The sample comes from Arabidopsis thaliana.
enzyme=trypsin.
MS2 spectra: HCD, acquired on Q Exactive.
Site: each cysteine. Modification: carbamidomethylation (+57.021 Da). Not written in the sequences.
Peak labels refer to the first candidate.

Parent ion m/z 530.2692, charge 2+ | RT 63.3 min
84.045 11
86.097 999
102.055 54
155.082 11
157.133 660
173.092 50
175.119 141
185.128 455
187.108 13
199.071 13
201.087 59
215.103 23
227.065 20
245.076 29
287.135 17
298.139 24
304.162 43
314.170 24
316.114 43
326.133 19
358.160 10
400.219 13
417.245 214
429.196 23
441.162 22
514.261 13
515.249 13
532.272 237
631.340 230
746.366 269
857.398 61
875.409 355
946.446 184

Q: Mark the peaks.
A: y1 +R (175.119), y2 +E (304.162), y3 +L (417.245), y4 +D (532.272), y5 +V (631.340), y6 +D (746.366), y7 +E (875.409), y8 +A (946.446), b2 +LA (185.128), b3 +E (314.170), b4 +D (429.196), y2-NH3 (287.135), y3-NH3 (400.219), y4-H2O (514.261), y4-NH3 (515.249), y7-H2O (857.398), a2 (157.133), int(AE-CO) (173.092), int(DV-CO) (187.108), int(AE) (201.087), int(DV) (215.103), int(ED-H2O) (227.065), int(ED) (245.076), int(AED) (316.114), int(DLE) (358.160), E-H2O immonium (84.045), L/I immonium (86.097), E immonium (102.055)

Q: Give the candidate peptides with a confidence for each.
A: LAEDVDLER
Estimated probability: 0.99

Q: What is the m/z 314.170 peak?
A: m/z 314.170 represents b3, namely the first 3 residues (LAE), charge 1+.

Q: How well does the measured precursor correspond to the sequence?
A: By calculation the m/z is 530.2695, which means an error of -0.5 ppm.

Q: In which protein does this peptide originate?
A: Cell division control protein 48 homolog A (CDC48A, P54609), residues 393 to 401; it is shared, with other genes numbering 7.